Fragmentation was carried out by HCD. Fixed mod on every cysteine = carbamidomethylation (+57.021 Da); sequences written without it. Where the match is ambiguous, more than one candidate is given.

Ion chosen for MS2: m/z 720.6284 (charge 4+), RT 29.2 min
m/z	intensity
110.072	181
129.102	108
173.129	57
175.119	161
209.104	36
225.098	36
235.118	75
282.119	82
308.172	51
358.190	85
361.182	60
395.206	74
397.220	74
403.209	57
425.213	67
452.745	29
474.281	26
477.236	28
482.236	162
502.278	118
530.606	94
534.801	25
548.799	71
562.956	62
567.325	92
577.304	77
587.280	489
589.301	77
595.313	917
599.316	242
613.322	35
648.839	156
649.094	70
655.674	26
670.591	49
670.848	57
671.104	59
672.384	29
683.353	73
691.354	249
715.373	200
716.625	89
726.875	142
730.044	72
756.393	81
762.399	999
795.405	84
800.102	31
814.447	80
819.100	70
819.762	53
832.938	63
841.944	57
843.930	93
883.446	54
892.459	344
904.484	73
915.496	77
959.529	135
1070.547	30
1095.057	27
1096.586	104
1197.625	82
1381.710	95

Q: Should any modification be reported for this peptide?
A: Nope.

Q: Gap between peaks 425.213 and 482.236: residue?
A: Gap of 57.023 observed, consistent with residue mass 57.021 for glycine (G).

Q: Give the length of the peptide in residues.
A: It has 28 residues.

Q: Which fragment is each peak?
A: y(1) +R at 175.12, y(3) +AD at 361.18, y(5) +PE at 587.28, y(6) +K at 715.37, y(6)(2+) at 358.19, y(7) +V at 814.45, y(8) +T at 915.50, y(11) +PGQ at 1197.63, y(11)(2+) at 599.32, y(13) +PS at 1381.71, y(13)(2+) at 691.35, y(14)(2+) +A at 726.88, y(15)(2+) +H at 795.41, y(15)(3+) at 530.61, y(16)(2+) +P at 843.93, y(16)(3+) at 562.96, y(17)(2+) +P at 892.46, y(21)(3+) at 730.04, y(22)(3+) +P at 762.40, y(23)(3+) +L at 800.10, y(24)(3+) +G at 819.10, y(25)(4+) +H at 648.84, b(4) at 425.21, b(5) +G at 482.24, b(6) +L at 595.31, b(10) at 959.53, b(11) +H at 1096.59, b(11)(2+) at 548.80, b(17)(2+) at 841.94, b(20)(3+) +PGQ at 655.67, y(17)-18(2+) at 883.45, b(6)-18 at 577.30, b(17)-18(2+) at 832.94, a(2) at 173.13, a(4) at 397.22, a(6) at 567.33, AH internal at 209.10, SH internal at 225.10, HP internal at 235.12, SHG internal at 282.12, HGL internal at 308.17, LSHG internal at 395.21, AHPP internal at 403.21, PPVAH internal at 502.28, imm. H at 110.07, y(25)(4+)+i at 649.09

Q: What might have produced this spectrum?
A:
- SLSHGLPPVAHPPHAPSPGQTVKPEADR, probability 0.99